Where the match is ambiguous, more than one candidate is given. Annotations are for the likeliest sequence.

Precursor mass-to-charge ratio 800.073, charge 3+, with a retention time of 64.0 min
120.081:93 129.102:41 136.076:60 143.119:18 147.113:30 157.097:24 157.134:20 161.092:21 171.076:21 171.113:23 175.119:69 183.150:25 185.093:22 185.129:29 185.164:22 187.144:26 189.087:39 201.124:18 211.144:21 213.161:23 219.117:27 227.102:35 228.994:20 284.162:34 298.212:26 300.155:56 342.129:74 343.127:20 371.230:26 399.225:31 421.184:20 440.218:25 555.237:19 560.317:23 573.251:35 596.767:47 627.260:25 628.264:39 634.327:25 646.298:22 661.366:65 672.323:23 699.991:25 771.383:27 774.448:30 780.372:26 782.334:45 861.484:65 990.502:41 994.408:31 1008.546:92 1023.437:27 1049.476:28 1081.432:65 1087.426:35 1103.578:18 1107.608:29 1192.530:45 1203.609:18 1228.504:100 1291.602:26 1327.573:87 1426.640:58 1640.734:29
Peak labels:
* 120.081 = immonium F
* 175.119 = y_1
* 219.117 = a_2
* 421.184 = int DAPH
* 560.317 = y_5
* 596.767 = b_11++
* 646.298 = b_12++
* 661.366 = y_6
* 774.448 = y_7
* 780.372 = b_7
* 861.484 = y_8
* 1008.546 = y_9
* 1107.608 = y_10
* 1192.530 = b_11
* 1291.602 = b_12
Possible sequences:
1. M[Oxidation]VDAPHLPEGEVVFSITNTGIR 0.90
Calculated monoisotopic mass: 2397.1998 Da | Backbone bonds with an ion: 9 of 21 | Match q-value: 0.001 | Order taken from the database: M1-L7, P8-E11, N18-I21

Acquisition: Proteolysis: trypsin. Precursors were fragmented using HCD; instrument: Orbitrap Exploris 480.